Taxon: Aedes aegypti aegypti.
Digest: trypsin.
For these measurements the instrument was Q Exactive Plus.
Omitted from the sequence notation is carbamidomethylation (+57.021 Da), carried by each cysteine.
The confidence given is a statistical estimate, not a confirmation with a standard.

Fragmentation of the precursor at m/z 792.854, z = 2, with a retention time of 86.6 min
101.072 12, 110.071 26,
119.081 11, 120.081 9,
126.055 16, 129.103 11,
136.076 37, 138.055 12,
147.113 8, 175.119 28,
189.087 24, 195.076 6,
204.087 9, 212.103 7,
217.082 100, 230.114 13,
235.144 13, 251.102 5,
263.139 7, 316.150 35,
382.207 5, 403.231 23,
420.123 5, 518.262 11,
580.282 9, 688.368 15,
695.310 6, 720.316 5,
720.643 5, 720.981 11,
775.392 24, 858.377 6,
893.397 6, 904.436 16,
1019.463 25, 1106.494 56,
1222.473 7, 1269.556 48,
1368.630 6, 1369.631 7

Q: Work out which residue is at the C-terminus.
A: Arginine (R)

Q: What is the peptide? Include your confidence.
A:
* SEVYSDESGLDLDR, probability 99%

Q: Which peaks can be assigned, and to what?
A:
217.082  b2
1106.494  y10
1269.556  y11
136.076  immonium Y
316.150  b3
175.119  y1
1019.463  y9
775.392  y7
189.087  a2
403.231  y3
904.436  y8
688.368  y6
235.144  int(VY-CO)
518.262  y4
263.139  int(VY)
1369.631  y12 isotope
1368.630  y12
251.102  int(YS)

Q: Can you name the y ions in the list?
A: y1, y3, y4, y6, y7, y8, y9, y10, y11 and y12.

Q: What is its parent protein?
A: AAEL014431-PA (AaeL_AAEL014431, Q16GC1), residues 186 to 199.

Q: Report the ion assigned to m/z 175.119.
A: The identity of the m/z 175.119 peak is y1: the last residue (R), charge 1+.